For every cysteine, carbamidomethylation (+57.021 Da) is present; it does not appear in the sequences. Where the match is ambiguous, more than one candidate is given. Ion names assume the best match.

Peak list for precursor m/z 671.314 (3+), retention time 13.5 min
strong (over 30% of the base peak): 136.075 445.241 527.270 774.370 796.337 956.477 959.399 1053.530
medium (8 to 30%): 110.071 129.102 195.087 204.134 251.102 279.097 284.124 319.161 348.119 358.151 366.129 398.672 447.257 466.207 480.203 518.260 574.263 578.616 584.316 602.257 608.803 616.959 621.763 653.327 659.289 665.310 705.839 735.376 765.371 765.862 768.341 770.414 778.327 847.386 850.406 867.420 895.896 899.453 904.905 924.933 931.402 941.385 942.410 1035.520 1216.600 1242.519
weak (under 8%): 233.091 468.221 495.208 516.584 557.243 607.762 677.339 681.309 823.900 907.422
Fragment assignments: 110.071 (imm. H) | 129.102 (y1-H2O) | 136.075 (imm. Y) | 195.087 (internal-HG) | 204.134 (y2) | 251.102 (a2) | 279.097 (b2) | 284.124 (internal-PGE) | 319.161 (y3) | 348.119 (b3-H2O) | 358.151 (internal-GHY) | 366.129 (b3) | 398.672 (b7++) | 447.257 (y4) | 468.221 (internal-SHKD) | 480.203 (b8++) | 495.208 (internal-HGHY) | 518.260 (y10-H2O++) | 527.270 (y10++) | 557.243 (b10++) | 574.263 (a5) | 578.616 (y16+++) | 584.316 (y5) | 602.257 (b5) | 608.803 (y11++) | 616.959 (y17+++) | 621.763 (b11++) | 665.310 (parent-H2O+++) | 677.339 (y12++) | 705.839 (y13++) | 765.371 (y14-H2O++) | 765.862 (y14-NH3++) | 768.341 (a7) | 770.414 (y7) | 774.370 (y14++) | 778.327 (b7-H2O) | 796.337 (b7) | 823.900 (y15++) | 847.386 (b15++) | 867.420 (y16++) | 895.896 (b16-H2O++) | 899.453 (y8) | 904.905 (b16++) | 924.933 (y17++) | 931.402 (a8) | 941.385 (b8-H2O) | 956.477 (y9) | 959.399 (b8) | 1035.520 (y10-H2O) | 1053.530 (y10) | 1216.600 (y11) | 1242.519 (b11)
Proposed sequence: YDSVHGHYPGEVSHKDGK
Probability: 99%
Mods: none
Formula: C88H126N26O29
Share of listed intensity explained: 83%
Cleavages seen: 15 of 17
Measured neutral mass: 2010.920 Da
Order not fixed by the main ion series: V12-S13, G17-K18

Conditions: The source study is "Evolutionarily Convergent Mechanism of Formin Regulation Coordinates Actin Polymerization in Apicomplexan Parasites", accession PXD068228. The specimen is from Toxoplasma gondii ME49. Sample details: strain: ME49; extract: in-gel tryptic digest. Proteolytic enzyme: trypsin. Spectrometer: Orbitrap Eclipse.